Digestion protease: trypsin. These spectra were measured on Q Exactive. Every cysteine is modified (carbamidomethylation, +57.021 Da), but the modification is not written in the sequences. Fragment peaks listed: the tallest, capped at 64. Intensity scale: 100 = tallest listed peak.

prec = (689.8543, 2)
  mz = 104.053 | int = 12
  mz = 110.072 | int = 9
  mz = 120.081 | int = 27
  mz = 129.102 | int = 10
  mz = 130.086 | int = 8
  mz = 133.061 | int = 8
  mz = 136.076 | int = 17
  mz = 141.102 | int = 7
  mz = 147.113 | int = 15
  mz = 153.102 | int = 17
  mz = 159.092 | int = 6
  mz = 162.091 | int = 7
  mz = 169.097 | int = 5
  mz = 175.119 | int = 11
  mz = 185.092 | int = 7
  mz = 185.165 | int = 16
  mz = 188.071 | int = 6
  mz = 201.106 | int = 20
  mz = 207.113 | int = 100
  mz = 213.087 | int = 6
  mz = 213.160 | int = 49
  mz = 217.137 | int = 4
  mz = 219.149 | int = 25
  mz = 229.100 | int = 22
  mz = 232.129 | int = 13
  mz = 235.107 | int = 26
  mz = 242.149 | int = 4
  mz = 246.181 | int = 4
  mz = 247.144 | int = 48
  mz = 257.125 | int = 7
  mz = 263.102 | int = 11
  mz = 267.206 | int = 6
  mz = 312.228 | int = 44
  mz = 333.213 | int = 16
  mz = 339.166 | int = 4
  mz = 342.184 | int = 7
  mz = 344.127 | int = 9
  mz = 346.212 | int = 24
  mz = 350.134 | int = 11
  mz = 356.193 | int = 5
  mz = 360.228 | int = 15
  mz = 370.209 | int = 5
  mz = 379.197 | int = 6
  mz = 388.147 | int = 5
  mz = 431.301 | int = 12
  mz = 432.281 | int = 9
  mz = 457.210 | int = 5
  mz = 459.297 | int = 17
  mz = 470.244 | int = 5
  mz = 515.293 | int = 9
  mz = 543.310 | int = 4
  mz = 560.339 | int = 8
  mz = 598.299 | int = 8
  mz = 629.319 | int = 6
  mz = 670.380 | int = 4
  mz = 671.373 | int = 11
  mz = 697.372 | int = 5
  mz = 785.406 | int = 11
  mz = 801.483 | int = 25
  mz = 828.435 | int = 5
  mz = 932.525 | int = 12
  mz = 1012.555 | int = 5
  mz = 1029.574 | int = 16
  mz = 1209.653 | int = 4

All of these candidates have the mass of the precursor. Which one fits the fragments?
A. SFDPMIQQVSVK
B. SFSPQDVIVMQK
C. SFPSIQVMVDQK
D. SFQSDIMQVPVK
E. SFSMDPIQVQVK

Option A. Compare the matched b and y ions: 11 for A, 2 for B, 2 for C, 3 for D and 3 for E.

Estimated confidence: secure
Annotation:
147.11	y1
246.18	y2
333.21	y3
432.28	y4
560.34	y5
801.48	y7
932.53	y8
1029.57	y9
515.29	y9++
235.11	b2
350.13	b3
129.10	y1-H2O
130.09	y1-NH3
543.31	y5-NH3
671.37	y6-NH3
1012.56	y9-NH3
207.11	a2
342.18	PMI internal
344.13	DPM internal
356.19	QQV internal
370.21	IQQ internal
457.21	DPMI internal
470.24	PMIQ internal
598.30	PMIQQ internal
697.37	PMIQQV internal
104.05	imm. M
120.08	imm. F